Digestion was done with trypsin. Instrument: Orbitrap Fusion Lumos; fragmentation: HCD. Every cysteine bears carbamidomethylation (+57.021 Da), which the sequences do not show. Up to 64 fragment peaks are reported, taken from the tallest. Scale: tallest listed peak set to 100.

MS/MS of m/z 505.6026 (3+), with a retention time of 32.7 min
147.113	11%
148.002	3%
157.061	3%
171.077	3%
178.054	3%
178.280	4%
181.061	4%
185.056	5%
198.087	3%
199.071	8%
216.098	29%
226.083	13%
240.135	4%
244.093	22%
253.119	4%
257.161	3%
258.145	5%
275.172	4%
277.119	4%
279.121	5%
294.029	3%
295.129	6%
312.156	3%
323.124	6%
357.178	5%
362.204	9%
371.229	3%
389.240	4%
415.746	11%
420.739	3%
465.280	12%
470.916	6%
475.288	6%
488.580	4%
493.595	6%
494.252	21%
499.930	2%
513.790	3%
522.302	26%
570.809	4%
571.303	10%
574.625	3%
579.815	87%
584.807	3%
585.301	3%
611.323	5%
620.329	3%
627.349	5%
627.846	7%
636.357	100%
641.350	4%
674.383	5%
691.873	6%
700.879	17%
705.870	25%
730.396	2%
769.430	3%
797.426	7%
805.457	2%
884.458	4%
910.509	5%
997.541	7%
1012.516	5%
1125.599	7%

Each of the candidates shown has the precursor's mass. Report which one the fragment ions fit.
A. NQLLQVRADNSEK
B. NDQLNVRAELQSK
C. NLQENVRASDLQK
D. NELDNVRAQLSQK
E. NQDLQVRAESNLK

D

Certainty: 0.99
Peak annotations:
  147.113 y(1)
  275.172 y(2)
  362.204 y(3)
  475.288 y(4)
  674.383 y(6)
  415.746 y(7)++
  465.280 y(8)++
  522.302 y(9)++
  579.815 y(10)++
  636.357 y(11)++
  700.879 y(12)++
  244.093 b(2)
  357.178 b(3)
  257.161 y(2)-H2O
  258.145 y(2)-NH3
  513.790 y(9)-NH3++
  570.809 y(10)-H2O++
  571.303 y(10)-NH3++
  627.349 y(11)-H2O++
  627.846 y(11)-NH3++
  691.873 y(12)-H2O++
  226.083 b(2)-H2O
  216.098 a(2)
  499.930 prec-NH3+++